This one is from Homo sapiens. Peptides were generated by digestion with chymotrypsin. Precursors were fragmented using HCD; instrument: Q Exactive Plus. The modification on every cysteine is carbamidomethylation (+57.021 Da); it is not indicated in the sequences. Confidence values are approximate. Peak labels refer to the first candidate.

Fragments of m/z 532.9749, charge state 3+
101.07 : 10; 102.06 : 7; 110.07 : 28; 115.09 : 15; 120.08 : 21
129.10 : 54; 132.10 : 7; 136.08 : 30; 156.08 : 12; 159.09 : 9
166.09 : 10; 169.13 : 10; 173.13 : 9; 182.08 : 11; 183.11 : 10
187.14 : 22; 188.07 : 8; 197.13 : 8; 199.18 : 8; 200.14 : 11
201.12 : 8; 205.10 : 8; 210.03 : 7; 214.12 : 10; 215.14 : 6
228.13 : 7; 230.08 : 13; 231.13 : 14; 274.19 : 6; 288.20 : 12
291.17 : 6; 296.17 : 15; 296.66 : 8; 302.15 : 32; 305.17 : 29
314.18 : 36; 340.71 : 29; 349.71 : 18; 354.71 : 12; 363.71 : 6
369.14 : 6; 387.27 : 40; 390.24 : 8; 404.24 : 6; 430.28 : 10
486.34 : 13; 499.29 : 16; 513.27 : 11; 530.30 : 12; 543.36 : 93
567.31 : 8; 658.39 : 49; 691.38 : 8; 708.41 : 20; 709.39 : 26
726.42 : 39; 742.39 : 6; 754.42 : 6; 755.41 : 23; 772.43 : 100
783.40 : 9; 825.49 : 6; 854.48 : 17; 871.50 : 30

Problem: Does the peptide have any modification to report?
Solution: Nope.

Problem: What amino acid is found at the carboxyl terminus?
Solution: Leucine or isoleucine, symbol L/I.

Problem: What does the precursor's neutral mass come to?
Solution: M = (m/z − 1.00728) × 3 = 1595.903 Da.

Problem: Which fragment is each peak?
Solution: 101.07 is a1, 132.10 is y1, 169.13 is internal-PV-CO, 197.13 is internal-PV, 200.14 is a2, 214.12 is internal-VN, 228.13 is b2, 230.08 is internal-ND, 288.20 is y2, 305.17 is b6-H2O^2, 314.18 is b6^2, 354.71 is b7-H2O^2, 363.71 is b7^2, 387.27 is y3, 404.24 is b8-H2O^2, 486.34 is y4, 513.27 is b5-NH3, 530.30 is b5, 543.36 is y5, 658.39 is y6, 708.41 is b7-H2O, 709.39 is b7-NH3, 726.42 is b7, 754.42 is y7-H2O, 755.41 is y7-NH3, 772.43 is y7, 825.49 is b8, 854.48 is y8-NH3, 871.50 is y8

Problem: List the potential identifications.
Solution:
#1 QVKSSPVVNDGVVRL 99%

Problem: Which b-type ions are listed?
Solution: b2, b5, b6, b7 and b8.

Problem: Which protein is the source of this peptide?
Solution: G-rich sequence factor 1 (GRSF1, Q12849), residues 240 to 254.